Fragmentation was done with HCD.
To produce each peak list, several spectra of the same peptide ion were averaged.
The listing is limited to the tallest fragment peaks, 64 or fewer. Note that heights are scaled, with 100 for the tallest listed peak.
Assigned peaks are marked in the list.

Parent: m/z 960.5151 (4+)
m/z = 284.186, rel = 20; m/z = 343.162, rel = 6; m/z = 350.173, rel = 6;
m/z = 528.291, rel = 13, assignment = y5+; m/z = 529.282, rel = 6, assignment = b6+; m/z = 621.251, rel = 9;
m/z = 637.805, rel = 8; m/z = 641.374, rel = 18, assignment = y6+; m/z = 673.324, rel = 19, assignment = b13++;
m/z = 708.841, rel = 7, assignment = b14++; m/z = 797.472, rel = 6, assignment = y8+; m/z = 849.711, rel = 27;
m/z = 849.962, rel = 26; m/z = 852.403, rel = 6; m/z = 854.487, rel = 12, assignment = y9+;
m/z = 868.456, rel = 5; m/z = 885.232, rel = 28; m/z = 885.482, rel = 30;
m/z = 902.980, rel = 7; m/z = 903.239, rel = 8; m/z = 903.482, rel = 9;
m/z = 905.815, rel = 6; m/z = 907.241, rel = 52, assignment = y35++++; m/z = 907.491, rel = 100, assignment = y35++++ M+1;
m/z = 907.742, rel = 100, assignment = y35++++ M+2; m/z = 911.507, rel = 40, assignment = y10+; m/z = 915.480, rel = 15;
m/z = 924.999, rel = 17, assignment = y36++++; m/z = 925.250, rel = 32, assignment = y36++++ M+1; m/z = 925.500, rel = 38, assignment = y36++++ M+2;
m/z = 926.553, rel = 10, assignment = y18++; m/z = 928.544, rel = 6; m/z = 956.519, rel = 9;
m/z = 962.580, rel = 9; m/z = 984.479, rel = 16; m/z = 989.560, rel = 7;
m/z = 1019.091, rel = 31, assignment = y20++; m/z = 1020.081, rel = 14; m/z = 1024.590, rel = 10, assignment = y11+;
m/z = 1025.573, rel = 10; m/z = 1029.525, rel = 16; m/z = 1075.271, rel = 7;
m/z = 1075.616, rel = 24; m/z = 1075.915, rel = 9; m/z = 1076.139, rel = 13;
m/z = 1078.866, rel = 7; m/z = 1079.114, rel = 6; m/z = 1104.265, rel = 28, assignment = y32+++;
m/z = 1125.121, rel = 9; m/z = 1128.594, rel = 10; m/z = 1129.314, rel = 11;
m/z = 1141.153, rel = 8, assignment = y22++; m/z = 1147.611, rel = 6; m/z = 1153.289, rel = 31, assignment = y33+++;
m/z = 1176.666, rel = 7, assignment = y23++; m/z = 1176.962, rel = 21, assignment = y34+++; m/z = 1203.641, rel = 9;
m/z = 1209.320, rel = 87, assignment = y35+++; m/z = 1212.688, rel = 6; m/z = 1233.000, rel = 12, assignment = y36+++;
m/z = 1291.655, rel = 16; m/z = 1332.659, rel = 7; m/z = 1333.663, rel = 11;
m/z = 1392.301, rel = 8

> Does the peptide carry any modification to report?
No modification to report.

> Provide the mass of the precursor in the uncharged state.
The value is 3838.031 Da, the product of (m/z − 1.00728) and 4.

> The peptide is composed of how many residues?
38 residues in total.

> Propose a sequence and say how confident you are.
AAAPAFSEESIRDAAAMINAAKRPVLYLGGGVINAPAR
Estimated probability: 0.99
Runners-up: none found